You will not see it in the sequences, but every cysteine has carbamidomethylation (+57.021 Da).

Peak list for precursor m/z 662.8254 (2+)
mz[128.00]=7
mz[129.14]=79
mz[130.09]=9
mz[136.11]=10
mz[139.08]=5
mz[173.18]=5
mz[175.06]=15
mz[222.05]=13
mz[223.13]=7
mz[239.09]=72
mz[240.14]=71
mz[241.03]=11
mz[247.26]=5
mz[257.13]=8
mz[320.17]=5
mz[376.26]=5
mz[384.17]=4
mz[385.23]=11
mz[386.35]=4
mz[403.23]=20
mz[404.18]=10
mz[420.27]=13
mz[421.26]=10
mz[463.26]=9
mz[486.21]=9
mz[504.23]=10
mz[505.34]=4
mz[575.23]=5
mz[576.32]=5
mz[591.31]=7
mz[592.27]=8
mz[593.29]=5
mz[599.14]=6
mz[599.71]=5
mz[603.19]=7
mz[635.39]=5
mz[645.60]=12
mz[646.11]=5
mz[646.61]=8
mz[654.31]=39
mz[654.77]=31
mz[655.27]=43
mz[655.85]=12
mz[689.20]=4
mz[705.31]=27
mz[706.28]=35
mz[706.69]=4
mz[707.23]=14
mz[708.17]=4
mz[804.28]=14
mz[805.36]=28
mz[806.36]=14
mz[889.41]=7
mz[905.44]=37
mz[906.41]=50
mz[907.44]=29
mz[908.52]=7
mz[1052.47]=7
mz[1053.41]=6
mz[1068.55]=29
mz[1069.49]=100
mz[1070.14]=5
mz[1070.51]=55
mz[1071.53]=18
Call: QKYTVNQCQR, secure, 99%
Formula: C54H89N19O18S; Theoretical neutral mass: 1323.6354 Da; Explained intensity: 31%; Bonds covered: 7 of 9; Observed mass: 1323.636 Da; Order not shown by the fragments: Q1-K2, C8-Q9
Annotated peaks:
mz,ion
136.11,imm(Y)
175.06,y_1
239.09,b_2-H2O
257.13,b_2
403.23,b_3-NH3
420.27,b_3
463.26,y_3
504.23,b_4-NH3
505.34,b_4-NH3 M+1
591.31,y_4
654.31,p-H2O^2
654.77,p-NH3^2
705.31,y_5
804.28,y_6
905.44,y_7
1068.55,y_8

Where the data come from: The biological material was derived from Mus musculus. Digestion of the proteins employed trypsin. Fragment m/z values are accurate only to about 0.5.